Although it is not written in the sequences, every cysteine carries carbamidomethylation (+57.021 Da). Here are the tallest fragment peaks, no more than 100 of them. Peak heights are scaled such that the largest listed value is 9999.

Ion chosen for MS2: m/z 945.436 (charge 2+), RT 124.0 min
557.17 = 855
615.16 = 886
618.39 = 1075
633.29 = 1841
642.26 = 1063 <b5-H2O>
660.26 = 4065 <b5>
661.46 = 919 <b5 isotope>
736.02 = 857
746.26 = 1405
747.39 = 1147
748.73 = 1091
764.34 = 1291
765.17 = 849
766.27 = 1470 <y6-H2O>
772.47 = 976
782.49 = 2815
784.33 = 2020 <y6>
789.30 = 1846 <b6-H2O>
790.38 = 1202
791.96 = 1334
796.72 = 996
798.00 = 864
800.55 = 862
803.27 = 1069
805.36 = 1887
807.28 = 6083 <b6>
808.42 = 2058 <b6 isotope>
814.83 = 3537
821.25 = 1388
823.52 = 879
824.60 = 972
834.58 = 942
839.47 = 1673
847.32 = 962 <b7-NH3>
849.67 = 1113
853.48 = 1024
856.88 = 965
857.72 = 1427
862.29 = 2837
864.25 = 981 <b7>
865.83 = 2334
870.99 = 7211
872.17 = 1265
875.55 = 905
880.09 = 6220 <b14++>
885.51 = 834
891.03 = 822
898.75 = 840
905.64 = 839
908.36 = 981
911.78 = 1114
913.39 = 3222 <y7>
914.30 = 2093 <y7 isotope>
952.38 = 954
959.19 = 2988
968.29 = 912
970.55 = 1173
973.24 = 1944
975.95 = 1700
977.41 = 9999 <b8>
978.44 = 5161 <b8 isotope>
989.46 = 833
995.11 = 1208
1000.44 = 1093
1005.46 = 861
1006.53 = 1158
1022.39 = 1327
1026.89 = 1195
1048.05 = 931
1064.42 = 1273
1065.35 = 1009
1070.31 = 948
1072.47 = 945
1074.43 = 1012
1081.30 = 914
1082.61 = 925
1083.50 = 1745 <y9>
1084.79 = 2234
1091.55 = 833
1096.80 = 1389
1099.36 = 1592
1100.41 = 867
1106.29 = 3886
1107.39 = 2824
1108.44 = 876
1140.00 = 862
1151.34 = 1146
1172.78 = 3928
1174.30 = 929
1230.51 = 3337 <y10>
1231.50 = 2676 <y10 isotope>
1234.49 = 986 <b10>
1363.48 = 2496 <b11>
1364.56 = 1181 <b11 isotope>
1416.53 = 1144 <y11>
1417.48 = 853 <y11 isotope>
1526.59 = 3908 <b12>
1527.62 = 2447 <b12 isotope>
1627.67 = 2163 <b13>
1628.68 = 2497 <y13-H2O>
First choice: DKETWFGIEQEYTML (99%)
Theoretical neutral mass: 1888.8553 Da
Matched intensity: 41%
Bond coverage: 11 of 14
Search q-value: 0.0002
Protein match: Glutamine synthetase (gln1, Q09179)
Measured neutral mass: 1888.857 Da
Stretches of unproven order: D1-T4

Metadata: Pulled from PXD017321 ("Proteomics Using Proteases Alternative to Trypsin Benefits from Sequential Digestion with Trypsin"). Origin (species): Schizosaccharomyces pombe OY26. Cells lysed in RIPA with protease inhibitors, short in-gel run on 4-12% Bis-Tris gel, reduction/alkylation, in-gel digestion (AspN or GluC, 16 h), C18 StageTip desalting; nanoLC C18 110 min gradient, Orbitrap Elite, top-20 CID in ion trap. Protease used: Asp-N. Run on LTQ Orbitrap Elite, fragmented with CID. The fragment scans are low resolution (about ±0.5 m/z).